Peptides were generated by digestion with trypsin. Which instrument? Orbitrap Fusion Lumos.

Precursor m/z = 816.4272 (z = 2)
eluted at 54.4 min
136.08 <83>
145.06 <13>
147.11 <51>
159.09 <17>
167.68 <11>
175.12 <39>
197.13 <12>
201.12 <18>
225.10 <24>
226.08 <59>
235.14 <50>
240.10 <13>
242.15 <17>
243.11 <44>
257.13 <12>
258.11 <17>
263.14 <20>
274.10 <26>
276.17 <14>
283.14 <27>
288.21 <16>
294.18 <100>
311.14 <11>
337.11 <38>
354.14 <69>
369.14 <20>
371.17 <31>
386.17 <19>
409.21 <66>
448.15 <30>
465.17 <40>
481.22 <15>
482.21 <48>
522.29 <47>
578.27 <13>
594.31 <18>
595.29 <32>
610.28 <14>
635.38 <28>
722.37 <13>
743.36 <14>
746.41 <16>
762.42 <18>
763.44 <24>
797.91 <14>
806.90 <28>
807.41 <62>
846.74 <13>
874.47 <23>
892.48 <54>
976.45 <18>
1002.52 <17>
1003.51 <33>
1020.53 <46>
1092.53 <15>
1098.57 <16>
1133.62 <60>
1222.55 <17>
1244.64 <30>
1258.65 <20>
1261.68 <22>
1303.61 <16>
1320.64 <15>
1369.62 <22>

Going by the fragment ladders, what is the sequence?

Precursor record: m/z 816.4272 | charge 2+ | neutral mass 1630.840 Da.

y ladder from the C-terminus, baseline water + proton = 19.018:
y1 147.11: +128.09 = K
y2 294.18: +147.07 = F
y3 409.21: +115.03 = D
y4 522.29: +113.08 = L/I
y5 635.38: +113.09 = L/I
y6 763.44: +128.06 = Q
y7 892.48: +129.04 = E
y8 1020.53: +128.05 = Q
y9 1133.62: +113.09 = L/I
y10 1261.68: +128.06 = Q
Subtracting the last y ion from MH+: 370.17 = a gap, left open

We read the b series from the N-terminus, starting from a proton (1.007):
b2 243.11: +242.10 = possibly N + Q (order not shown)
b3 371.17: +128.06 = Q

The steps fix [242.10 Da]QQLQEQLLDFK, where a mass stands for residues that they leave open. I and L are not distinguished.

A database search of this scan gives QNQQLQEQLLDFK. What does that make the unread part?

QN accounts for the 242.10 gap (calc. 242.102).
Its calculated mass is 1630.831 Da, and the precursor gives 1630.840.

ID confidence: almost certain
Fragment matches:
- 147.11: y1
- 294.18: y2
- 409.21: y3
- 522.29: y4
- 635.38: y5
- 763.44: y6
- 892.48: y7
- 1020.53: y8
- 1133.62: y9
- 1261.68: y10
- 243.11: b2
- 371.17: b3
- 276.17: y2-H2O
- 746.41: y6-NH3
- 874.47: y7-H2O
- 1002.52: y8-H2O
- 1003.51: y8-NH3
- 1244.64: y10-NH3
- 225.10: b2-H2O
- 226.08: b2-NH3
- 354.14: b3-NH3
- 481.22: b4-H2O
- 595.29: b5-NH3
- 807.41: parent-H2O++
- 240.10: internal-QE-H2O
- 242.15: internal-QL
- 257.13: internal-QQ
- 258.11: internal-QE
- 386.17: internal-QEQ